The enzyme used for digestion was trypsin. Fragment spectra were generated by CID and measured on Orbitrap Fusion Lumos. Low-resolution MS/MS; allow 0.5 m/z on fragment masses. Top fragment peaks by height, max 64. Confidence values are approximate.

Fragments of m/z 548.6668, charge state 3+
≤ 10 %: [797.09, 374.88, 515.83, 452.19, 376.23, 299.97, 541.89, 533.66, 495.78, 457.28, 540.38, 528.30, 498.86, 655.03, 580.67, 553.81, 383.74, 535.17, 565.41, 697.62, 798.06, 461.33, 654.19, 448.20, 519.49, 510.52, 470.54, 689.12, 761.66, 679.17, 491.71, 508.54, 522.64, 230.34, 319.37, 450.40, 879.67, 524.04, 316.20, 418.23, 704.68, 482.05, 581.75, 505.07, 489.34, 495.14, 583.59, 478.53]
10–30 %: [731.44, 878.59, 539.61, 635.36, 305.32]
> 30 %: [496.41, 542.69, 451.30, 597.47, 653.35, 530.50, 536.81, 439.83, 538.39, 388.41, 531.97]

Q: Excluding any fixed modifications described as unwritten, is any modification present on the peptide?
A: Yes, as follows: a TMTpro tag on the N-terminus and a TMTpro tag on K9.

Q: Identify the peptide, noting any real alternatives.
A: [TMTpro]-IALEFLDSK[TMTpro]
Chance of being right: 0.99
Close rivals: none in contention

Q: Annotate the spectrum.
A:
| m/z | ion |
|---|---|
| 451.30 | y1 |
| 538.39 | y2 |
| 653.35 | y3 |
| 383.74 | y4(2+) |
| 457.28 | y5(2+) |
| 418.23 | b1 |
| 489.34 | b2 |
| 731.44 | b4 |
| 878.59 | b5 |
| 439.83 | b5(2+) |
| 496.41 | b6(2+) |
| 553.81 | b7(2+) |
| 597.47 | b8(2+) |
| 635.36 | y3-H2O |
| 374.88 | y4-H2O(2+) |
| 461.33 | a2 |
| 542.69 | prec-H2O(3+) |
| 452.19 | y1 iso1 |
| 654.19 | y3 iso1 |
| 879.67 | b5 iso1 |